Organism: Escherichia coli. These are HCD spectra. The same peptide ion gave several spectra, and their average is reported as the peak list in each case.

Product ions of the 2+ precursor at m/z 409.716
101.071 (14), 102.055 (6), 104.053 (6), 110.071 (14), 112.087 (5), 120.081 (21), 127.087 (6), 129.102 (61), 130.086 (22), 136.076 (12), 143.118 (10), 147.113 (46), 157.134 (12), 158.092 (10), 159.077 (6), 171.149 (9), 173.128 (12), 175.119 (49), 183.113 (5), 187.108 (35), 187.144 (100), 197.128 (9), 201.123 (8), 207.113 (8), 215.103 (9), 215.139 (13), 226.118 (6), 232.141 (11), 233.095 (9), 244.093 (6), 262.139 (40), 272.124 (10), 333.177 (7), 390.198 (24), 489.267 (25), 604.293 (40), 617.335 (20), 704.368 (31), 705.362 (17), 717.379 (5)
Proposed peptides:
  TLDVGADK, 0.99
Modified residues: none
Molecular formula: C34H59N9O14
Backbone bonds with an ion: 7 of 7
Source protein: Phosphoenolpyruvate-dependent phosphotransferase system (ptsP, P37177)
Residues: 499-506
Species: Escherichia coli
Order not fixed by the main ion series: none
What each peak is: y1 +K 147.113, y2 +D 262.139, y3 +A 333.177, y4 +G 390.198, y5 +V 489.267, y6 +D 604.293, y7 +L 717.379, b2 +TL 215.139, y1-H2O 129.102, y1-NH3 130.086, b2-H2O 197.128, a2 187.144, internal-DV-CO 187.108, internal-DV 215.103, internal-GAD 244.093, internal-DVG 272.124